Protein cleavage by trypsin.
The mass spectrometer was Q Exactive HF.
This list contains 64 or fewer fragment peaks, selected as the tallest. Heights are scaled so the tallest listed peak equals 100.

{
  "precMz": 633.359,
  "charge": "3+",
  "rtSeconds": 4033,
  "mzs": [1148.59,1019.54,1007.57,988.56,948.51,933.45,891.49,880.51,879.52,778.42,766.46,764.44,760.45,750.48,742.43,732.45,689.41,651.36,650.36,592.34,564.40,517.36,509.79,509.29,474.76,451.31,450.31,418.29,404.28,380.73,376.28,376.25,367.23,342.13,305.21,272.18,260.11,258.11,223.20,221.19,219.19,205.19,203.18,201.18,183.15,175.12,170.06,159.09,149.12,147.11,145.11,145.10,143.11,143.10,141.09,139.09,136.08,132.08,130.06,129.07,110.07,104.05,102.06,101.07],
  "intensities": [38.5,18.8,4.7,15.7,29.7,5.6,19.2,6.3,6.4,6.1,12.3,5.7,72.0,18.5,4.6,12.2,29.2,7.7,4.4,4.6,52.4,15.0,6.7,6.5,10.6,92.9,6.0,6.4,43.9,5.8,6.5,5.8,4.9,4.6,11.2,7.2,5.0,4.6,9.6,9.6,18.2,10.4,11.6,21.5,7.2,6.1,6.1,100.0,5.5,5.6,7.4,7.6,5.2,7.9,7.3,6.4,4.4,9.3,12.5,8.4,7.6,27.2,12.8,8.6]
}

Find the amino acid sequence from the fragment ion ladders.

Taking the precursor at m/z 633.359 with its charge of 3+, we get a neutral mass of 1897.055 Da.

y series, reading in from the C-terminus, initial value water plus a proton (19.018):
y1 451.31: +432.29 = K(+304.21)
y2 564.40: +113.09 = L/I
y3 750.48: +186.08 = W
y4 879.52: +129.04 = E
y(n) 1007.57: +128.05 = a gap that could be Q, or A + G
From: last y ion; to: whole peptide (MH+); difference: 890.49 = a gap, not read here

The b ladder begins at 1.007 (a proton) and is read from the N-terminus:
b1 404.28: +403.27 = V with the terminal +304.21
b2 517.36: +113.08 = L/I
b4 689.41: +172.05 = a gap that could be D + G
b5 760.45: +71.04 = A
b6 891.49: +131.04 = M
b7 948.51: +57.02 = G
b8 1019.54: +71.03 = A
b9 1148.59: +129.05 = E
Remainder from the last b ion to MH+ minus water: 731.46 = a gap, not read here

The steps fix (+304.21)-VL[172.05 Da]AMGAEWLK(+304.21), where a mass stands for residues that they leave open. Read L as L or I.

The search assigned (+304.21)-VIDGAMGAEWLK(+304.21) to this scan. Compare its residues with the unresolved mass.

DG weighs 172.048, for the gap of 172.05.
Its calculated mass is 1897.059 Da, and the precursor gives 1897.055.

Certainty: confident, 99%
Fragment assignments: y1 +K(+304.21) at 451.31, y2 +L at 564.40, y3 +W at 750.48, y4 +E at 879.52, y6 +GA at 1007.57, b1 +(+304.21)-V at 404.28, b2 +I at 517.36, b4 +DG at 689.41, b5 +A at 760.45, b6 +M at 891.49, b7 +G at 948.51, b8 +A at 1019.54, b9 +E at 1148.59, y3-NH3++ at 367.23, b5-H2O at 742.43, a1 at 376.28, a5 at 732.45, GA-CO internal at 101.07, GA internal at 129.07, GAE internal at 258.11, GAM internal at 260.11, Imm-E at 102.06, Imm-M at 104.05, Imm-W at 159.09, tag ion at 305.21
Likely interfering peptide: (+304.21)-ATSSIFPLQNVYVR/3 at m/z 633.69, with y1 at 175.12, y5 at 650.36, b4 at 651.36, b5 at 764.44, y6 at 778.42, y8 at 988.56